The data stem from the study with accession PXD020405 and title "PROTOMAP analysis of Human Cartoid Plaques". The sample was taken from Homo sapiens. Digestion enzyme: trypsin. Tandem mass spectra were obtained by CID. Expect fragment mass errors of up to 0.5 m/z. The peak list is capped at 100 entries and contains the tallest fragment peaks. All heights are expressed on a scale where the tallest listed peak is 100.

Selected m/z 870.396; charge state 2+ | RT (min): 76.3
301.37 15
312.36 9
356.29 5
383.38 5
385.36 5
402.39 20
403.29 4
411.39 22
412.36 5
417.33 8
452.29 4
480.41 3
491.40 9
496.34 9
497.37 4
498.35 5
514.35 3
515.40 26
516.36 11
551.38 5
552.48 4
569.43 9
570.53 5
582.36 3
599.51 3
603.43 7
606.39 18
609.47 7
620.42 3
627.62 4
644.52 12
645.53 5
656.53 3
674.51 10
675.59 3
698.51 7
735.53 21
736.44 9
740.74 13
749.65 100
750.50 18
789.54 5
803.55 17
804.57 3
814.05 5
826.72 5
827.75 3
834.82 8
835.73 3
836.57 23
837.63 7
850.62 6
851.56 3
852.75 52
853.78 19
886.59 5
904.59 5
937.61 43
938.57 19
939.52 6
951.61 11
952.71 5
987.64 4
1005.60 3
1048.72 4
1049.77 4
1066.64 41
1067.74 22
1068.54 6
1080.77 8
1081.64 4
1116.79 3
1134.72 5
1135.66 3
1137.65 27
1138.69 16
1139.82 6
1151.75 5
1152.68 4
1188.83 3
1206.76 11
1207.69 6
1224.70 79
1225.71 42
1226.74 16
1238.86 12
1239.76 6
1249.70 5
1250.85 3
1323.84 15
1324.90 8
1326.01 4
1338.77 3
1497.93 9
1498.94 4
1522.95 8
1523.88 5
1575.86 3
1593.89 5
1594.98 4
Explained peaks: y4 at 491.40, y5 +D at 606.39, y6 +E at 735.53, y7 +T at 836.57, y8 +T at 937.61, y9 +E at 1066.64, y10 +A at 1137.65, y10++ at 569.43, y11 +S at 1224.70, y12 +V at 1323.84, y13 +C[Propionamide] at 1497.93, y13++ at 749.65, y14++ +E at 814.05, b3 +IEC[Propionamide] at 417.33, b5 +VS at 603.43, b6 +A at 674.51, b7 +E at 803.55, b8 +T at 904.59, b9 +T at 1005.60, b10 +E at 1134.72, b11 +D at 1249.70, b13 +C[Carbamidomethyl]I at 1522.95, b14 +A at 1593.89, y9-H2O at 1048.72, y11-H2O at 1206.76, y13-H2O++ at 740.74, b4-H2O at 498.35, b6-H2O at 656.53, b8-H2O at 886.59, b9-H2O at 987.64, b14-H2O at 1575.86, b6 isotope at 675.59, y6 isotope at 736.44, b7 isotope at 804.57, y7 isotope at 837.63, y8 isotope at 938.57, y9 isotope at 1067.74, b10 isotope at 1135.66, y10 isotope at 1138.69, y11 isotope at 1225.71, b11 isotope at 1250.85, y12 isotope at 1324.90, y13 isotope at 1498.94, b13 isotope at 1523.88, b14 isotope at 1594.98
Peptide matches:
1. IEC[Propionamide]VSAETTEDC[Carbamidomethyl]IAK (fairly high, 90%)
Elemental formula: C70H118N18O29S2
Explained intensity: 60%
Protein: Serotransferrin (TF, P02787)
Location: 385-399
Species: Homo sapiens
Measured neutral mass: 1738.777 Da